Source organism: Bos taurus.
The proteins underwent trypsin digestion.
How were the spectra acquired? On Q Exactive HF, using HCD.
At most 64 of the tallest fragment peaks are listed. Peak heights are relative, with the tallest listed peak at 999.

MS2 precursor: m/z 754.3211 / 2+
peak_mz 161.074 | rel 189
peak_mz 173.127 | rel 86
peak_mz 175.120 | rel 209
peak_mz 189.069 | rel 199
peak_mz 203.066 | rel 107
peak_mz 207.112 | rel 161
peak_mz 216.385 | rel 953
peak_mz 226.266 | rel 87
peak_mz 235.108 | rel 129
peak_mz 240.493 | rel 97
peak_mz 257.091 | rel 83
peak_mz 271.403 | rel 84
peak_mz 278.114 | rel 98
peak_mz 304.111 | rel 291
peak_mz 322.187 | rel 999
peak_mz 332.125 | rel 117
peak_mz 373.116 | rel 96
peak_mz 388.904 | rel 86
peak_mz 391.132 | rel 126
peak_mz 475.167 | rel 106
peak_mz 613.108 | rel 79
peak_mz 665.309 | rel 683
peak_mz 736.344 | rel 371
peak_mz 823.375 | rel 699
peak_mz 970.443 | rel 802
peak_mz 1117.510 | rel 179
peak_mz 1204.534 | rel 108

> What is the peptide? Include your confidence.
GMDSFFSAPMDFR (prob. 99%)

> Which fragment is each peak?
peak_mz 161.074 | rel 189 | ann a2
peak_mz 173.127 | rel 86 | ann unassigned
peak_mz 175.120 | rel 209 | ann y1
peak_mz 189.069 | rel 199 | ann b2
peak_mz 203.066 | rel 107 | ann DS internal
peak_mz 207.112 | rel 161 | ann SF-CO internal
peak_mz 216.385 | rel 953 | ann unassigned
peak_mz 226.266 | rel 87 | ann unassigned
peak_mz 235.108 | rel 129 | ann SF internal
peak_mz 240.493 | rel 97 | ann unassigned
peak_mz 257.091 | rel 83 | ann unassigned
peak_mz 271.403 | rel 84 | ann unassigned
peak_mz 278.114 | rel 98 | ann unassigned
peak_mz 304.111 | rel 291 | ann unassigned
peak_mz 322.187 | rel 999 | ann y2
peak_mz 332.125 | rel 117 | ann unassigned
peak_mz 373.116 | rel 96 | ann b4-H2O
peak_mz 388.904 | rel 86 | ann unassigned
peak_mz 391.132 | rel 126 | ann b4
peak_mz 475.167 | rel 106 | ann unassigned
peak_mz 613.108 | rel 79 | ann unassigned
peak_mz 665.309 | rel 683 | ann y5
peak_mz 736.344 | rel 371 | ann y6
peak_mz 823.375 | rel 699 | ann y7
peak_mz 970.443 | rel 802 | ann y8
peak_mz 1117.510 | rel 179 | ann y9
peak_mz 1204.534 | rel 108 | ann y10

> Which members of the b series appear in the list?
b2 and b4.

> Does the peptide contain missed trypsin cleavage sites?
No site was missed.

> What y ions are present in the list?
y1, y2, y5, y6, y7, y8, y9 and y10.